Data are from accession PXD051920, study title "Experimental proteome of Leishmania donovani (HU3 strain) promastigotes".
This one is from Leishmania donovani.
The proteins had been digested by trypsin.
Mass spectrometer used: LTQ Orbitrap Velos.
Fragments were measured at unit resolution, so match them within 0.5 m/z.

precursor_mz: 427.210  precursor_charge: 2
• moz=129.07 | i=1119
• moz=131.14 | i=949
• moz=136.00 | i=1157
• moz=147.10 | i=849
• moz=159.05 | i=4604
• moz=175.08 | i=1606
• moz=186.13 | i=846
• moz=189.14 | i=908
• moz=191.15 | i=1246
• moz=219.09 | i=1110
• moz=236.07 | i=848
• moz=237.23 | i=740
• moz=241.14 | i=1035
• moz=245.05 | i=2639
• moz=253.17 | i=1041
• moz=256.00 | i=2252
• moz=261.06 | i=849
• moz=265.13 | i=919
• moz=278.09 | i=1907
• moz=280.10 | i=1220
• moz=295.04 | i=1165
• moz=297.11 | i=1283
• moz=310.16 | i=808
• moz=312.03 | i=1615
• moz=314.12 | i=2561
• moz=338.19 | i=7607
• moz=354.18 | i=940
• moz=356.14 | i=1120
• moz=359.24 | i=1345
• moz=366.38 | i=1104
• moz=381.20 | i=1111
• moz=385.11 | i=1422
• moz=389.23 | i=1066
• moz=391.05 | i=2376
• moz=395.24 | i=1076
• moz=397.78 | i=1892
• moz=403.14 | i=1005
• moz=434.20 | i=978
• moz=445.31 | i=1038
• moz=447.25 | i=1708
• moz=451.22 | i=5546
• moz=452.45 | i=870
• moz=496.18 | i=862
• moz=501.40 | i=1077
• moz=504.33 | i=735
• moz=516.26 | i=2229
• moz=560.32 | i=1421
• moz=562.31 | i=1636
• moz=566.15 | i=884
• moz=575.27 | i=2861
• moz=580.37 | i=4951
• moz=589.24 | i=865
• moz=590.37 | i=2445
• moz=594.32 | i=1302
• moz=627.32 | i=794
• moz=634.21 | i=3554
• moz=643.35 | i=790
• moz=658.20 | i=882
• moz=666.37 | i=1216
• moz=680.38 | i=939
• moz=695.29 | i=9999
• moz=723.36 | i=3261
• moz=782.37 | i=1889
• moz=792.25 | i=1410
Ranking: {"ASDELYR": 0.99}
Matched intensity: 42%
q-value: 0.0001
Stretches of unproven order: none
Marked peaks:
| m/z | ion |
|---|---|
| 131.14 | a2 |
| 136.00 | Imm-Y |
| 159.05 | b2 |
| 175.08 | y1 |
| 256.00 | b3-H2O |
| 338.19 | y2 |
| 385.11 | b4-H2O |
| 403.14 | b4 |
| 434.20 | y3-NH3 |
| 451.22 | y3 |
| 516.26 | b5 |
| 562.31 | y4-H2O |
| 580.37 | y4 |
| 695.29 | y5 |
| 782.37 | y6 |